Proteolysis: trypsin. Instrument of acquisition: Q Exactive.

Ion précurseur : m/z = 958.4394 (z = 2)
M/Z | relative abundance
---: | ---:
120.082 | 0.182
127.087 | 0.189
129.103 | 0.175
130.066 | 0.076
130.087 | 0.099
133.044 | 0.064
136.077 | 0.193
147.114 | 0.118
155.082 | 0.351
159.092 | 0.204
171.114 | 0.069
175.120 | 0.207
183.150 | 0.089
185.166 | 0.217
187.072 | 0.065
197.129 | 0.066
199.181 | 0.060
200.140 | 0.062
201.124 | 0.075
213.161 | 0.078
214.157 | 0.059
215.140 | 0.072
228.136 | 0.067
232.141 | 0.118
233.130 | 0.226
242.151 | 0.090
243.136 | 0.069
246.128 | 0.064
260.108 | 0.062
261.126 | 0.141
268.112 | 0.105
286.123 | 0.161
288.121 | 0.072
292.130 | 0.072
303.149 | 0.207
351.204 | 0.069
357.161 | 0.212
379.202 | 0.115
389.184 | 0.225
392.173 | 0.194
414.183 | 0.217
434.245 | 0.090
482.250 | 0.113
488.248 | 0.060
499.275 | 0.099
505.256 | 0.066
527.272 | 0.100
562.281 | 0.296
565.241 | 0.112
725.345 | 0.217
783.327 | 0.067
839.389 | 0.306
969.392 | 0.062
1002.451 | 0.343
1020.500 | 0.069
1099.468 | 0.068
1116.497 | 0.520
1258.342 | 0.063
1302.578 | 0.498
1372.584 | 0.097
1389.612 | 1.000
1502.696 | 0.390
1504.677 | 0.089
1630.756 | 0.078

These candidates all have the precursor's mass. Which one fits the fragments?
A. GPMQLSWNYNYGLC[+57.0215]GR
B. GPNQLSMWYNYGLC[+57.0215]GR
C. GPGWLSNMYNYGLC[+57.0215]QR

A, which is GPMQLSWNYNYGLC[+57.0215]GR.

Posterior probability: 99%
Assigned peaks:
ion	m/z
y11	1389.612
y9	1116.497
y10	1302.578
y12	1502.696
b2	155.082
y8	1002.451
y7	839.389
y5	562.281
b4	414.183
y6	725.345
int PMQ	357.161
y1	175.120
imm. W	159.092
y3	392.173
imm. Y	136.077
a2	127.087
b3	286.123
y2	232.141
b3-H2O	268.112
b5	527.272
a5	499.275
y11-NH3	1372.584
int QL	242.151
y13	1630.756
int LS	201.124
int GL	171.114
y9-NH3	1099.468
y4	505.256
imm. C(cam)	133.044
int MQ	260.108
int QL-CO	214.157